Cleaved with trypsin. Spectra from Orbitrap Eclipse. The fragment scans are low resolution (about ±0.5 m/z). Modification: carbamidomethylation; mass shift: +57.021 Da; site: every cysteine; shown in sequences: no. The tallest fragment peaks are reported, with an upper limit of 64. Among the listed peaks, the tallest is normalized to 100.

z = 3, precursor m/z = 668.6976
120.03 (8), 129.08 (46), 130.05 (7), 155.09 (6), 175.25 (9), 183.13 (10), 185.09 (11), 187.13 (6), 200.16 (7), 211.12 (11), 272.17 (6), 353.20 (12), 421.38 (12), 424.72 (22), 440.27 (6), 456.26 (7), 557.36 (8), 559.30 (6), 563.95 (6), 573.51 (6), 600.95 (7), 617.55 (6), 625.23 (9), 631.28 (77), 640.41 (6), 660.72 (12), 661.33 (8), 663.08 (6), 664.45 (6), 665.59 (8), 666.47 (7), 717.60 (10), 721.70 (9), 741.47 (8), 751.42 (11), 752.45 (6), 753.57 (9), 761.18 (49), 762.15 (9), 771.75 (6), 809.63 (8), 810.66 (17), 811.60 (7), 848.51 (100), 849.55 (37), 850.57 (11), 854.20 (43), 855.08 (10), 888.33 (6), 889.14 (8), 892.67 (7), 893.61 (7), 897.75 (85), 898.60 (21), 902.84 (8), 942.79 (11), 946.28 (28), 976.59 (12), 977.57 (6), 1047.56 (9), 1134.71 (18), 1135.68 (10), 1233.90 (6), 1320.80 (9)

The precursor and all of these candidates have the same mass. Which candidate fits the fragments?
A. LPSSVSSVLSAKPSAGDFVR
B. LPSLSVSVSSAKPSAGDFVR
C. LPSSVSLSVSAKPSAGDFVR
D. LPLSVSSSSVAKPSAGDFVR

C fits best. Matching the b and y ions to the spectrum gives 16 for A, 16 for B, 21 for C and 17 for D.

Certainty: confident
Peaks accounted for: immonium F 120.03; y_1+ 175.25; a_2+ 183.13; b_2+ 211.12; y_3+ 421.38; y_8++ 424.72; y_12++ 617.55; y_19+++ 631.28; y_13++ 660.72; y_6+ 664.45; y_14++ 717.60; y_7+ 751.42; y_7+ isotope 752.45; b_8-H2O+ 753.57; y_15++ 761.18; y_16++ 810.66; y_8+ 848.51; y_8+ isotope 849.55; y_17++ 854.20; y_18++ 897.75; y_19++ 946.28; y_9+ 976.59; y_9+ isotope 977.57; y_10+ 1047.56; y_11+ 1134.71; y_11+ isotope 1135.68; y_13+ 1320.80